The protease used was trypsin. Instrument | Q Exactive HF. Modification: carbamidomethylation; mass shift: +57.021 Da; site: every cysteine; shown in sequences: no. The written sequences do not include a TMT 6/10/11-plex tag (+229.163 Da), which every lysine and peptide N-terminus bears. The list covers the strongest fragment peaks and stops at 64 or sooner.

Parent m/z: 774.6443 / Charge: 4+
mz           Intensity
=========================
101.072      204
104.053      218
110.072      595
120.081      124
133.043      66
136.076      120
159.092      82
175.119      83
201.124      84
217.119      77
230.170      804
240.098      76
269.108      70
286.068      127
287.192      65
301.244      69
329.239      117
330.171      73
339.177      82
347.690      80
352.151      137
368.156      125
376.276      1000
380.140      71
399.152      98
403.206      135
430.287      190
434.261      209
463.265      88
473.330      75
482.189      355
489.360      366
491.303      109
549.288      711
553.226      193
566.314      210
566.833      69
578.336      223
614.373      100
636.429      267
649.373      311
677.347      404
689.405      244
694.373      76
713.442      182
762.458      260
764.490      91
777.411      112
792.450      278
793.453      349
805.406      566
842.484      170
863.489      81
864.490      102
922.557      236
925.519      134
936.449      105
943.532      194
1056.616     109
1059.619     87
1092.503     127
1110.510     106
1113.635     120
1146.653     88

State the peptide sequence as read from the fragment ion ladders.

Taking the precursor at m/z 774.6443 with its charge of 4+, we get a neutral mass of 3094.548 Da.

y series, reading in from the C-terminus, initial value water plus a proton (19.018):
y1 376.276: +357.258 = K(+229.16)
y2 489.360: +113.084 = L/I
y3 636.429: +147.069 = F
y4 764.490: +128.061 = Q
y6 922.557: +158.067 = a gap consistent with A + S, or G + T
y7 1059.619: +137.062 = H
y8 1146.653: +87.034 = S
Subtract the last y ion from the whole peptide (MH+): 1948.90 = a gap, left open

Reading the b ions from the N-terminus, with a proton (1.007) as the start:
b1 287.192: +286.185 = G with the terminal +229.16
b2 434.261: +147.069 = F
b3 549.288: +115.027 = D
b4 677.347: +128.059 = Q
b5 805.406: +128.059 = Q
b6 936.449: +131.043 = M
b8 1110.510: +174.061 = possibly S + S

Across the two ladders, b 1110.510 to the complement of y 1146.653: 839.40 = a gap, left open

From these steps alone: GFDQQM[174.061 Da][839.40 Da]SH[158.067 Da]QFLK. I and L are not distinguished.

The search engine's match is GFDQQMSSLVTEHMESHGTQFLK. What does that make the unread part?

174.061 = SS (calculated 174.064)
839.40 = LVTEHME (calculated 839.385)
158.067 = GT (calculated 158.069)
Total: 3094.526 Da calculated, 3094.548 Da from the precursor.

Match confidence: 99%
Fragment matches:
immonium Q	101.072
immonium M	104.053
immonium H	110.072
immonium F	120.081
int(SL)	201.124
intact tag	230.170
int(HM)	269.108
b(1)	287.192
int(TEH)	368.156
y(1)	376.276
b(2)	434.261
y(2)	489.360
b(3)	549.288
y(3)	636.429
b(4)	677.347
y(4)	764.490
a(5)	777.411
b(5)	805.406
y(6)	922.557
b(6)	936.449
y(7)	1059.619
b(8)-H2O	1092.503
b(8)	1110.510
y(8)	1146.653